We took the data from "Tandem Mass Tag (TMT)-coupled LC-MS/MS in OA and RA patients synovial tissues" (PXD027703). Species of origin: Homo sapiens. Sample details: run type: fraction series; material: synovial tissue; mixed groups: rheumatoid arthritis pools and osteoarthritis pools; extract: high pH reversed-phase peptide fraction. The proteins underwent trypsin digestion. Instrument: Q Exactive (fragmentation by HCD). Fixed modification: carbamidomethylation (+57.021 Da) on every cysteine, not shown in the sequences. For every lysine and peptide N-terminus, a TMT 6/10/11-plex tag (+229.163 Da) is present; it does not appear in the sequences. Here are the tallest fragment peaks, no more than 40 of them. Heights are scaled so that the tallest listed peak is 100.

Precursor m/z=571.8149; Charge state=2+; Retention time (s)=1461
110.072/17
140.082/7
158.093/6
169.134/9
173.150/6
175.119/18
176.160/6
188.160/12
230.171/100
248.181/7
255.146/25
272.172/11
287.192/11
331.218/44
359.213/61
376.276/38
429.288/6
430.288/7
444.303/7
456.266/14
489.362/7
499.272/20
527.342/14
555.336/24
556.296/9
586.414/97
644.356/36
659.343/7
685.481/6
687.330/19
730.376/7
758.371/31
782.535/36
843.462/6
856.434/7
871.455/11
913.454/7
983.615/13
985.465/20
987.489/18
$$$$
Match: GPDGMALPR
Posterior probability: 0.99
Lower-ranked matches: n/a
Share of listed intensity explained: 40%; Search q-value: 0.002; From protein: Major vault protein (MVP, Q14764); Residues: 613-621; Taxon: Homo sapiens; Observed mass: 1141.615 Da
Assigned peaks: 175.119 y1, 272.172 y2, 644.356 y6, 856.434 y8, 287.192 b1, 499.272 b3, 556.296 b4, 687.330 b5, 758.371 b6, 871.455 b7, 158.093 y1-NH3, 255.146 y2-NH3, 659.343 a5, 730.376 a6, 843.462 a7, 230.171 tag ion